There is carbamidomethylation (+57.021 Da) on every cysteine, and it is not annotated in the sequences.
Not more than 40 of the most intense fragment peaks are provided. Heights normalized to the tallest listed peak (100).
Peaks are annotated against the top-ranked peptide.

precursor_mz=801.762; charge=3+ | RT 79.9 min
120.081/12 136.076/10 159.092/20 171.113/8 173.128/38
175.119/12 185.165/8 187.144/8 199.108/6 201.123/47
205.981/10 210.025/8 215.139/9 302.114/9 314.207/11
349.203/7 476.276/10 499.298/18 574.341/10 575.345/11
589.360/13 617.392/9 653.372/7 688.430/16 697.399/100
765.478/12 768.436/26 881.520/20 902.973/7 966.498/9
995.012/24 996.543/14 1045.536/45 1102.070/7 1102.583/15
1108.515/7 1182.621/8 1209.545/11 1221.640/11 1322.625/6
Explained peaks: -
Leading candidate: no reliable match
Neutral mass: 2402.264 Da

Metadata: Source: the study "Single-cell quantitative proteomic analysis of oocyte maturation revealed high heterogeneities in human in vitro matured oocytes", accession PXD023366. Organism(s): Homo sapiens. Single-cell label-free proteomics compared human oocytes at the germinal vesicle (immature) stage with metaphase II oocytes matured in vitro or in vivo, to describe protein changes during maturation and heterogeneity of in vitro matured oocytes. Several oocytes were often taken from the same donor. Conditions of this sample: material: oocyte (single cell); time: metaphase II; treatment: in vivo maturation. Peptides were produced with trypsin as the protease. Fragmentation by HCD; spectra measured on Q Exactive HF.